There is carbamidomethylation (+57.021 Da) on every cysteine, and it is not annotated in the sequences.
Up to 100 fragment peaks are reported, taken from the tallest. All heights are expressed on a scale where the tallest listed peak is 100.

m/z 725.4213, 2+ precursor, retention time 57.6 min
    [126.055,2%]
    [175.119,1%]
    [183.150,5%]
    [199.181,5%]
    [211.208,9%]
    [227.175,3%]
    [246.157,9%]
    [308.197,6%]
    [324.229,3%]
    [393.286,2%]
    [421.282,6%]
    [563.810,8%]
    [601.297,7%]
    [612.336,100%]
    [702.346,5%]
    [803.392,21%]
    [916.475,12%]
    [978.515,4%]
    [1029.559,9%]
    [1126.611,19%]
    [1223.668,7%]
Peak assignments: y1+ 175.119, y2+ 246.157, y5+ 601.297, y6+ 702.346, y7+ 803.392, y8+ 916.475, y9+ 1029.559, y10+ 1126.611, y10++ 563.810, y11+ 1223.668, y11++ 612.336, b2+ 227.175, b3+ 324.229, b4+ 421.282, a2+ 199.181, a4+ 393.286, internal LPP 308.197
Top hit: LLPPLITTPEEAR
ID confidence: confident, 99%
Monoisotopic mass: 1448.8239 Da
Cleavages seen: 9 of 12
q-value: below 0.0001
Protein: Acetylornithine aminotransferase (argD, Q57F57)
Neutral mass: 1448.828 Da

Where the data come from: The sample analysed here came from Brucella abortus. Cells were washed, sonicated in lysis buffer, then proteins were reduced, alkylated and trypsin-digested in solution. Nano-LC C18, 195 min gradient, Q Exactive HF, data-dependent top-15 HCD, label-free quantification with Proteome Discoverer/SEQUEST. Conditions of this sample: strain: 104-M; material: cells. The digesting enzyme was trypsin.